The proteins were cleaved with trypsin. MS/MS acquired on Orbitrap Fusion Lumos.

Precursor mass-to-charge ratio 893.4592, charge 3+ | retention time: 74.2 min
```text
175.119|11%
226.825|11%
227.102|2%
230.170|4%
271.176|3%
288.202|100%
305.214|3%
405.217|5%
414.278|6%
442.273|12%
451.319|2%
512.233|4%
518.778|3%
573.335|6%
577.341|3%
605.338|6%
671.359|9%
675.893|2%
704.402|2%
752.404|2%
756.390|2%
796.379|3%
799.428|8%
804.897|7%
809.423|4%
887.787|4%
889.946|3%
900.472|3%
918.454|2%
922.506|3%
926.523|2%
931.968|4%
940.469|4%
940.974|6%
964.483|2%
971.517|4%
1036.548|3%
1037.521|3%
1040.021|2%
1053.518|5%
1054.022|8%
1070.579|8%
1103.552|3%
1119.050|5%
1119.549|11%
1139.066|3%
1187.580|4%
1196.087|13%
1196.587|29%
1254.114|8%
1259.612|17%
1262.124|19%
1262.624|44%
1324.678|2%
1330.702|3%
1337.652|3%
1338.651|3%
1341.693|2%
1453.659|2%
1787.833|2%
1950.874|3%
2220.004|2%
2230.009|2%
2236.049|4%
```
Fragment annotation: y1+ +R (175.119); y2+ +I (288.202); y5+ +VAD (573.335); y7+ +PE (799.428); y8+ +T (900.472); y9+ +A (971.517); y10+ +V (1070.579); y12+ +RD (1341.693); y12++ (671.359); y18++ (1037.521); y19++ +Y (1119.050); b1+ +(+304.21)-H (442.273); b2+ +Y (605.338); b3+ +F (752.404); b4+ +G (809.423); b4++ (405.217); b5+ +I (922.506); b6+ +N (1036.548); b6++ (518.778); b8+ +WD (1337.652); b10++ +RD (804.897); b12++ +VA (889.946); b13++ +T (940.469); b15++ +PE (1053.518); b18++ +VAD (1196.087); y2-NH3+ (271.176); y12-NH3+ (1324.678); b10-NH3++ (796.379); b13-NH3++ (931.968); b18-NH3++ (1187.580); a1+ (414.278); a2+ (577.341); parent-NH3+++ (887.787); int PE (227.102); int PEVAD (512.233); tag ion (305.214); b13++ M+1 (940.974); b15++ M+1 (1054.022); y19++ M+1 (1119.549); b18++ M+1 (1196.587); b8+ M+1 (1338.651)
First choice: (+304.21)-HYFGINWDRDVATPEVADIR [0.99]
Mods: a TMTpro tag on the N-terminus
Theoretical neutral mass: 2677.3573 Da
Intensity explained: 70%
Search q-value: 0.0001
Residues the ladder does not order: W7-D8, R9-D10, P14-E15, V16-D18